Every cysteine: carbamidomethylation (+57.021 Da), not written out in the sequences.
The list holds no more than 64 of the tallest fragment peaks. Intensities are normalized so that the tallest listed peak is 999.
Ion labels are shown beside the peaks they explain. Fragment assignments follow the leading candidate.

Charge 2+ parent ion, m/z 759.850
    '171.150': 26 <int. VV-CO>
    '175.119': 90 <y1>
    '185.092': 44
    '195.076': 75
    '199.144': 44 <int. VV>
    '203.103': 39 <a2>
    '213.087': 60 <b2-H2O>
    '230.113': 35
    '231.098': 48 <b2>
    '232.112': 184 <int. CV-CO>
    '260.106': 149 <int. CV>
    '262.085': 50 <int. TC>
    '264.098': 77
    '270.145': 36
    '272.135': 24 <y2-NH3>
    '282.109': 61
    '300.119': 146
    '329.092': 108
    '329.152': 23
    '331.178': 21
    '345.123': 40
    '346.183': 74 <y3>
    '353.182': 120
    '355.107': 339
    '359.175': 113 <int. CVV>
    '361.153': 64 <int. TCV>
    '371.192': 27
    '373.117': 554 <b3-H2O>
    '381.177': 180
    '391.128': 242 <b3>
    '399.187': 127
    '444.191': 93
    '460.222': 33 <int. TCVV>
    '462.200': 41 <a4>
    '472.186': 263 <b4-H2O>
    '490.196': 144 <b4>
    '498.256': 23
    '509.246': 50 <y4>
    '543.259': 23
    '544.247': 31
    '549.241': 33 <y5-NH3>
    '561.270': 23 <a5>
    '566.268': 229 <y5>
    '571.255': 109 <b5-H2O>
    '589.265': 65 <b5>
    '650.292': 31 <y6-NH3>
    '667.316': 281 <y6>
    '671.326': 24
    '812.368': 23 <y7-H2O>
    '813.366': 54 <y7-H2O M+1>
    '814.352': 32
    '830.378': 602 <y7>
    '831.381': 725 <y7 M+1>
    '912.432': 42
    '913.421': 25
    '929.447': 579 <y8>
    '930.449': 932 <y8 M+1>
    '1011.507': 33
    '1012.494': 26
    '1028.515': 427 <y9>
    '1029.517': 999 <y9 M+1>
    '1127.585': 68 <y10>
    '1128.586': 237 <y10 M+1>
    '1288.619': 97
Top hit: ETCVVVYTGYGNR via the M+1 peak - fairly high
PTMs: only the fixed ones; Protein: Survival motor neuron protein (SMN1, Q16637); Position in protein: 121-133; Organism: Homo sapiens; Order taken from the database: E1-T2, G11-N12

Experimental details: Sample source (organism): Homo sapiens. Protease for the digest: trypsin. Peptide fragmentation: HCD.